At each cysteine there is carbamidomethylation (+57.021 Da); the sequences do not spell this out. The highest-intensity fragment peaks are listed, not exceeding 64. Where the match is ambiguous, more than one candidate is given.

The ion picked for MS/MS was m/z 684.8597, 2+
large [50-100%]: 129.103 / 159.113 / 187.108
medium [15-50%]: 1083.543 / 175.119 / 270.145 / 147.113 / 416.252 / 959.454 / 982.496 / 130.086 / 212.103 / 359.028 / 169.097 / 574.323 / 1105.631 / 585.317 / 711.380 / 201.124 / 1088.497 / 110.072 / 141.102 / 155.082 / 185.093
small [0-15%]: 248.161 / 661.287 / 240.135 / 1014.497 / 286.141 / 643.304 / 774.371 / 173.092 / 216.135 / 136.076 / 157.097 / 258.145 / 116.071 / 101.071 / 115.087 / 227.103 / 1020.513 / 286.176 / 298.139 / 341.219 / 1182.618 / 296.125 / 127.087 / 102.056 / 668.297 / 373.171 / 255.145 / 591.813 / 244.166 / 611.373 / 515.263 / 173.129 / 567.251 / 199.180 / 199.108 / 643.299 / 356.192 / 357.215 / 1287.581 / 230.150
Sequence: SVVTGDVHGTPATK (99%)
Mods: none
Elemental formula: C58H97N17O21
Error: +0.3 ppm
Cleavages seen: 8 of 13
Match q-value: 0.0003
Protein's organism: Homo sapiens
Residues whose order the peaks leave open: S1-V2, G5-V7, G9-T10, P11-A12
Explained peaks: 147.113 (y1), 248.161 (y2), 416.252 (y4), 574.323 (y6), 711.380 (y7), 356.192 (y7++), 982.496 (y10), 1083.543 (y11), 1182.618 (y12), 591.813 (y12++), 187.108 (b2), 286.176 (b3), 129.103 (y1-H2O), 130.086 (y1-NH3), 230.150 (y2-H2O), 169.097 (b2-H2O), 159.113 (a2), 240.135 (int VTG-H2O), 258.145 (int VTG), 270.145 (int TPA), 357.215 (int VVTG), 373.171 (int VTGD), 110.072 (immonium H)

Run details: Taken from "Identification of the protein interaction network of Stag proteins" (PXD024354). Sample source (organism): Homo sapiens. The sample: strain: HCT116 RAD21-mAID-mClover OsTIR1; material: chromatin-bound protein immunoprecipitate. The proteins were cleaved with trypsin. The instrument in this experiment was Q Exactive. Peaks come from MaxQuant's processed lists, in which most multiply charged fragments are given as 1+.